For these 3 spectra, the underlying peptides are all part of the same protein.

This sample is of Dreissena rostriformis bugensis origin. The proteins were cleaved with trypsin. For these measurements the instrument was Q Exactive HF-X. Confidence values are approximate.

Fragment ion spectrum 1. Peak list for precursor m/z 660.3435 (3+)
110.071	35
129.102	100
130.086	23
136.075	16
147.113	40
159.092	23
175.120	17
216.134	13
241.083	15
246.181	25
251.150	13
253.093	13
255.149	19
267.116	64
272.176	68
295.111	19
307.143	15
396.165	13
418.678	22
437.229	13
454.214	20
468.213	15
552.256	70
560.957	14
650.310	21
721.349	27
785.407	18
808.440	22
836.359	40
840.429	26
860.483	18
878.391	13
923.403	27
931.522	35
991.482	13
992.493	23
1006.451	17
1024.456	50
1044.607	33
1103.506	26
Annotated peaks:
110.071	Imm-H
129.102	y1-H2O
130.086	y1-NH3
147.113	y1
159.092	Imm-W
246.181	y2
251.150	int(IH)
253.093	int(HD)
272.176	a2
418.678	b6^2
437.229	b3
468.213	b7^2
552.256	b4
840.429	y14^2
860.483	y7
931.522	y8
1044.607	y9
Candidates:
1) WIHDM(ox)HVIANEKDKVK (prob. 99%)

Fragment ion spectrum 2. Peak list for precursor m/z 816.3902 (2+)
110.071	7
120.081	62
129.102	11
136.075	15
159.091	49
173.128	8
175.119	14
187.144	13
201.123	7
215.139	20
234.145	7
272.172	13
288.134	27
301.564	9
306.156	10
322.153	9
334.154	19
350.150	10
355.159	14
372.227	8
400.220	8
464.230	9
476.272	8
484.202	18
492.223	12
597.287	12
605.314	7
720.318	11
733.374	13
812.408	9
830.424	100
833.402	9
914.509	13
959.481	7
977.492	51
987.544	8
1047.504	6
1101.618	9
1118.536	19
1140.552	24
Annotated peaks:
120.081	Imm-F
129.102	y1-H2O
136.075	Imm-Y
159.091	Imm-W
173.128	int(LS-CO)
201.123	int(LS)
234.145	y2
288.134	b3-H2O
322.153	int(WY-CO)
334.154	int(FW)
350.150	int(WY)
355.159	int(PGAE)
464.230	a4
476.272	y4
484.202	int(PGAEE)
492.223	b4
597.287	int(PGAEEL)
605.314	y5
733.374	y7
812.408	y8-H2O
830.424	y8
959.481	y9-H2O
977.492	y9
1140.552	y10
Candidates:
1) GTFWYFPGAEELSK (prob. 99%)

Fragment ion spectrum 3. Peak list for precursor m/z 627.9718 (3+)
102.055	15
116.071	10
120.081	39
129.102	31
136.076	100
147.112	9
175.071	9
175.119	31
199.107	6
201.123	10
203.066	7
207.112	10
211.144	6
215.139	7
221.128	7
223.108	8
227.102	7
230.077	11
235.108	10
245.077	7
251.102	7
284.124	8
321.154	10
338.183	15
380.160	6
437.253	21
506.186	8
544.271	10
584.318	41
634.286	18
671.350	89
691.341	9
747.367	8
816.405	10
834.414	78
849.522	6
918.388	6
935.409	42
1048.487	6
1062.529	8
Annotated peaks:
102.055	Imm-E
120.081	Imm-F
136.076	Imm-Y
175.071	a2
175.119	y1
203.066	b2
207.112	int(SF-CO)
223.108	int(YS-CO)
235.108	int(SF)
245.077	int(ED)
251.102	int(YS)
284.124	b3-H2O
321.154	y2-NH3
338.183	y2
437.253	y3
506.186	int(NFED)
544.271	b5
584.318	y4
671.350	y5
691.341	b6
816.405	y6-H2O
834.414	y6
918.388	b8-NH3
935.409	b8
1048.487	b9
1062.529	y8
Candidates:
1) DSVKNFEDIYSFVYR (prob. 99%)

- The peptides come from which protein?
  Dyp-type peroxidase C-terminal domain-containing protein (DPMN_065845, A0A9D4BSD4, Dreissena polymorpha).

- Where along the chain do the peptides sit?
  DSVKNFEDIYSFVYR (203-217), WIHDMHVIANEKDKVK (257-272), GTFWYFPGAEELSK (369-382).

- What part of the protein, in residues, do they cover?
  covered=45; length=384 residues; coverage=12%